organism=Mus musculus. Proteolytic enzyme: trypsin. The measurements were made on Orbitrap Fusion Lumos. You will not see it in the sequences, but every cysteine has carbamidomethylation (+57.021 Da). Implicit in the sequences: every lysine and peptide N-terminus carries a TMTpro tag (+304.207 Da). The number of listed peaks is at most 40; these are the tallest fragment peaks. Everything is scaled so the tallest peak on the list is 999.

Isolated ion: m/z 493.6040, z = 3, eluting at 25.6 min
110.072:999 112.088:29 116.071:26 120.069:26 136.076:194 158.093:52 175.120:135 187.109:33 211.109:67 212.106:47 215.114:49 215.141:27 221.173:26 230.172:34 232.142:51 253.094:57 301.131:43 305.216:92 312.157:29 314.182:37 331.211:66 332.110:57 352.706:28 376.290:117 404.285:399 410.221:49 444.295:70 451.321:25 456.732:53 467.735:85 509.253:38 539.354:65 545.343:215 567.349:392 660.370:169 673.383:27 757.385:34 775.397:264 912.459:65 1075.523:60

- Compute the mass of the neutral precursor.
  The expression (m/z − 1.00728) × 3 evaluates to 1477.790 Da.

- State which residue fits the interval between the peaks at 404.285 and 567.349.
  The distance between the peaks is 163.064, which fits the residue mass of tyrosine (Y), 163.063.

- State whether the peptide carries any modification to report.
  None to report.

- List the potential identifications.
  1. VYHDDTLVGR (99%)

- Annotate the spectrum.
  175.120 [y1], 232.142 [y2], 331.211 [y3], 444.295 [y4], 545.343 [y5], 660.370 [y6], 775.397 [y7], 912.459 [y8], 456.732 [y8++], 1075.523 [y9], 404.285 [b1], 567.349 [b2], 352.706 [b3++], 410.221 [b4++], 467.735 [b5++], 158.093 [y1-NH3], 215.114 [y2-NH3], 314.182 [y3-NH3], 757.385 [y7-H2O], 509.253 [b6-H2O++], 376.290 [a1], 539.354 [a2], 215.141 [internal TL], 253.094 [internal HD], 301.131 [internal YH], 332.110 [internal DDT], 110.072 [imm(H)], 112.088 [imm(R-NH3)], 136.076 [imm(Y)], 305.216 [tag ion]

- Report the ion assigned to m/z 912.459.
  Ion y8 is the peak at m/z 912.459: the last 8 residues (HDDTLVGR), charge 1+.

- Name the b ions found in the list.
  b1, b2, b3, b4 and b5.

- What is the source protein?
  NHS-like protein 3 (Nhsl3, A2A7S8), residues 238 to 247.

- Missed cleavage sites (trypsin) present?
  No, none.